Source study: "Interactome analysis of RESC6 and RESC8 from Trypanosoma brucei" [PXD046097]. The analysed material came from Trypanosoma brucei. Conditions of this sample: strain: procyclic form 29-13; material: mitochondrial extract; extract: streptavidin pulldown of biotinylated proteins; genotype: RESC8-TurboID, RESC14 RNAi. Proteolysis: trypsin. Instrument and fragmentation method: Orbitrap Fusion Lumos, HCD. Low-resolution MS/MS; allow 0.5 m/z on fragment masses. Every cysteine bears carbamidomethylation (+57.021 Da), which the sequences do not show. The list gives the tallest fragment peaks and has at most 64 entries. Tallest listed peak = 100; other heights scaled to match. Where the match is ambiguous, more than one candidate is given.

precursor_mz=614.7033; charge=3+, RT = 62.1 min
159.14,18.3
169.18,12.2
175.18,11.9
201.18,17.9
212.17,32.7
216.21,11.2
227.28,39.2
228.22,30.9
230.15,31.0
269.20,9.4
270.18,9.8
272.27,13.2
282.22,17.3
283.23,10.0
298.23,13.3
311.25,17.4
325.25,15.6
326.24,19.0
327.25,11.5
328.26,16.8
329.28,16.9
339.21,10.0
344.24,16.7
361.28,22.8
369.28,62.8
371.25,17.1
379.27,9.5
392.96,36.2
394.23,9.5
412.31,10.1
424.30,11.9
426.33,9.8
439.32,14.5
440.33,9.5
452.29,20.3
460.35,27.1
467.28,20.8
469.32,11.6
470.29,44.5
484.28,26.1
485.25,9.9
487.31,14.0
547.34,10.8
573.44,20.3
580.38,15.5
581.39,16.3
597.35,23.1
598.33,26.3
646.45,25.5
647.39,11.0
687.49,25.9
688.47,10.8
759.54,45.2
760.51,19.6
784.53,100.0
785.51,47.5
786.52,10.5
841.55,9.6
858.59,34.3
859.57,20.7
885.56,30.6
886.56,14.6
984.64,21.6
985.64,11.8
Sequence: KFGVDVLVVTPNLVVSR (confidence 99%)
Modified residues: none
Chemical formula: C85H144N22O23
Cleavages seen: 11 of 16
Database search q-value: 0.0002
Protein match: Short-chain dehydrogenase, putative (Tb05.30H13.140, Q57VE2)
Observed mass: 1841.088 Da
Residues whose order the peaks leave open: K1-D5, V15-S16
Marked peaks:
ion	m/z
y1	175.18
y3-NH3 or y6^2	344.24
y3	361.28
y7^2	392.96
y4	460.35
b5	547.34
y5	573.44
b6	646.45
b6 13C	647.39
y6	687.49
y6 13C	688.47
b7	759.54
b7 13C	760.51
y7	784.53
y7 13C	785.51
b8	858.59
b8 13C	859.57
y8	885.56
y8 13C	886.56
y9	984.64
y9 13C	985.64